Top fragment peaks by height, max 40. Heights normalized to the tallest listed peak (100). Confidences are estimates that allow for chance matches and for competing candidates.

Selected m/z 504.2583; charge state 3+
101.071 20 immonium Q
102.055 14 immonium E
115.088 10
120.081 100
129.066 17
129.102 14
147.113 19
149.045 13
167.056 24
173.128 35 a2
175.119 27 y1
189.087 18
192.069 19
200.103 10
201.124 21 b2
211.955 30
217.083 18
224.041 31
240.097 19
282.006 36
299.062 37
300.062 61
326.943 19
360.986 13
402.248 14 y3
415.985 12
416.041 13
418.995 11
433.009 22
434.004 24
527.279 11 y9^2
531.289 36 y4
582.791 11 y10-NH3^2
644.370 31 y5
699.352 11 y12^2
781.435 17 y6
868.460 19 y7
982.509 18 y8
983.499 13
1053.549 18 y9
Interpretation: ISEQANSHIENIR
Reliability: 0.99
Chemical formula: C62H103N21O23
Theoretical neutral mass: 1509.7536 Da
Mass error: -0.3 ppm
Share of listed intensity explained: 33%
Backbone bonds with an ion: 10 of 12
From protein: Probable flagellar assembly protein FliH (fliH, P23449)
Protein positions: 11-23
Taxon: Bacillus subtilis
Precursor neutral mass: 1509.753 Da
Residues the ladder does not order: E3-Q4, N11-I12

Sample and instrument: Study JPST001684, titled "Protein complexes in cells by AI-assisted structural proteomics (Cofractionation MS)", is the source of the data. The sample derives from Bacillus subtilis subsp. subtilis str. 168. The digest was prepared with trypsin. The peptides were measured on Q Exactive.